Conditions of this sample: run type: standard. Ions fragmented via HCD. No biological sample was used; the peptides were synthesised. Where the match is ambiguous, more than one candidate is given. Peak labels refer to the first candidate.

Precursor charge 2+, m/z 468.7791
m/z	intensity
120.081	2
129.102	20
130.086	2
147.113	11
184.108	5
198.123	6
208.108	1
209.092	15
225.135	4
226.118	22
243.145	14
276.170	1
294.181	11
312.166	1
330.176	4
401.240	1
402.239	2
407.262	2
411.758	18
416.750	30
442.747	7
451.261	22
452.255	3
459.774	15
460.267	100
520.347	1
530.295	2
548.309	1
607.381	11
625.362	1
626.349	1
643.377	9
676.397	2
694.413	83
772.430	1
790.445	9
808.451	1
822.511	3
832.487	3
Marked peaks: 147.113 = y1; 294.181 = y2; 407.262 = y3; 520.347 = y4; 607.381 = y5; 694.413 = y6; 822.511 = y7; 411.758 = y7^2+; 243.145 = b2; 330.176 = b3; 530.295 = b5; 643.377 = b6; 790.445 = b7; 129.102 = y1-H2O; 130.086 = y1-NH3; 276.170 = y2-H2O; 676.397 = y6-H2O; 225.135 = b2-H2O; 226.118 = b2-NH3; 312.166 = b3-H2O; 625.362 = b6-H2O; 626.349 = b6-NH3; 772.430 = b7-H2O; 459.774 = precursor-H2O^2+; 460.267 = precursor-NH3^2+; 401.240 = int. SSLL; 120.081 = imm F
First choice: NKSSLLFK, probability 99%
PTMs: none | Elemental formula: C43H73N11O12 | Calculated mass: 935.5440 Da | Mass error: -0.4 ppm | Backbone bonds with an ion: 7 of 7 | Observed mass: 935.544 Da